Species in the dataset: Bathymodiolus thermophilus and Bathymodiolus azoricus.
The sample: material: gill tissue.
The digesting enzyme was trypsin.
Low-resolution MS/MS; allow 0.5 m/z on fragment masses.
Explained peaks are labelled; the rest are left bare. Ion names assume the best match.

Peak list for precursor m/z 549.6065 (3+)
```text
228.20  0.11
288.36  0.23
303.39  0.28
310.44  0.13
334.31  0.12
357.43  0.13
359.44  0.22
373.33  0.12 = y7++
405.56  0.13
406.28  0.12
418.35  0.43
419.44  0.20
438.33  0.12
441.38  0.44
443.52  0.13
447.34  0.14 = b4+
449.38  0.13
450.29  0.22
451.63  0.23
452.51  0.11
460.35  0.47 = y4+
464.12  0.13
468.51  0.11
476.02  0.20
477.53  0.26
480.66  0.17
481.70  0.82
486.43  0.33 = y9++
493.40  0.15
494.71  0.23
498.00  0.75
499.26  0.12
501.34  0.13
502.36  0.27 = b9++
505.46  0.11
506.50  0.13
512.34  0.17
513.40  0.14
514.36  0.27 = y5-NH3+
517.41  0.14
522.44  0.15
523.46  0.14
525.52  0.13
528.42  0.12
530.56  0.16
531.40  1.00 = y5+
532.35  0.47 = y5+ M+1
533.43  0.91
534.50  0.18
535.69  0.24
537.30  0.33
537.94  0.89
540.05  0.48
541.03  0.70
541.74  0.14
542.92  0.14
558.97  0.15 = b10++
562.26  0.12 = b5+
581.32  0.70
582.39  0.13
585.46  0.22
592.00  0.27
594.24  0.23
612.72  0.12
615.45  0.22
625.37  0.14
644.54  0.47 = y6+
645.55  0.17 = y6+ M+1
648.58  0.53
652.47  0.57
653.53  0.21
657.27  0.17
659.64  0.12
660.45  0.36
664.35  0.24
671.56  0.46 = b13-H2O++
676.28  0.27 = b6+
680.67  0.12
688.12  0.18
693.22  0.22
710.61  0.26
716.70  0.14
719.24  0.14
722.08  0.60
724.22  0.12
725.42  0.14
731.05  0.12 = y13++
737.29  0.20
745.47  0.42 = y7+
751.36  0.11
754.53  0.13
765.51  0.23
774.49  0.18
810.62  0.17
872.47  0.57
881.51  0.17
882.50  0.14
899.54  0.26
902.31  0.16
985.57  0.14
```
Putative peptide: GEM[Oxidation]IDNPETIATAIR
Confidence in the match: very high, 99%
Mods: oxidation on M3
Chemical formula: C68H115N19O26S
Theoretical neutral mass: 1645.7981 Da
Error: -0.3 ppm
Matched intensity: 20%
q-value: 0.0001
Residues whose order the peaks leave open: G1-E2, M3-I4, P7-E8, T12-R15